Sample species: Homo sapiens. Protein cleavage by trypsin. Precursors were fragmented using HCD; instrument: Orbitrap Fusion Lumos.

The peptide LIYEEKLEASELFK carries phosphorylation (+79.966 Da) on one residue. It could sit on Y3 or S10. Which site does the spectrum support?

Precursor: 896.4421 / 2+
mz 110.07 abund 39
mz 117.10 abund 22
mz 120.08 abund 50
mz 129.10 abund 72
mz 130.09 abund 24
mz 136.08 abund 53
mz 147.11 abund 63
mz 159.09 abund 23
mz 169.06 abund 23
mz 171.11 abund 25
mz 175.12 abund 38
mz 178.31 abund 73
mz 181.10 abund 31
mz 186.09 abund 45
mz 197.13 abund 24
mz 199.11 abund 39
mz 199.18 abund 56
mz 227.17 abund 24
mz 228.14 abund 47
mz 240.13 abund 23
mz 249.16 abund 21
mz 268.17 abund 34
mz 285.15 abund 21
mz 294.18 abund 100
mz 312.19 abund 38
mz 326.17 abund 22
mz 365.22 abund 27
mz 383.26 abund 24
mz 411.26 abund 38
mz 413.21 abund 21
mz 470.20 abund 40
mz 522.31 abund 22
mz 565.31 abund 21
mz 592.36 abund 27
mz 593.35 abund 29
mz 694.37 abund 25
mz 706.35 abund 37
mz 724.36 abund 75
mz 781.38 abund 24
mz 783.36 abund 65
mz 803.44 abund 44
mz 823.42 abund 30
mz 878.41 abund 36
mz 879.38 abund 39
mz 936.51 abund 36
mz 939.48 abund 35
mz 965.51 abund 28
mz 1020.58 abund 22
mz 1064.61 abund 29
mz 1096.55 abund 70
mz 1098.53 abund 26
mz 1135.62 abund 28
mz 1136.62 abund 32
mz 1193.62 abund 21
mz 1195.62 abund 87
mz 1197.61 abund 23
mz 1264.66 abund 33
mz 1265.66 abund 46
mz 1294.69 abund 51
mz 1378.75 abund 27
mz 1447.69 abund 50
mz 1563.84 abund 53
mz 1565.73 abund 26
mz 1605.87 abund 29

Y3 accounts for b3 at 470.20, y7 at 823.42 and y8 at 936.51, which S10 cannot do. The modified residue is Y3: LIY[Phospho]EEKLEASELFK.

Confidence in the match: 99%
Labelled peaks:
120.08 imm. F
129.10 y1-H2O
130.09 y1-NH3
136.08 imm. Y
147.11 y1
199.18 a2
227.17 b2
294.18 y2
470.20 b3
694.37 y6
783.36 y12^2
823.42 y7
936.51 y8
1064.61 y9
1098.53 b8
1193.62 y10
1565.73 y12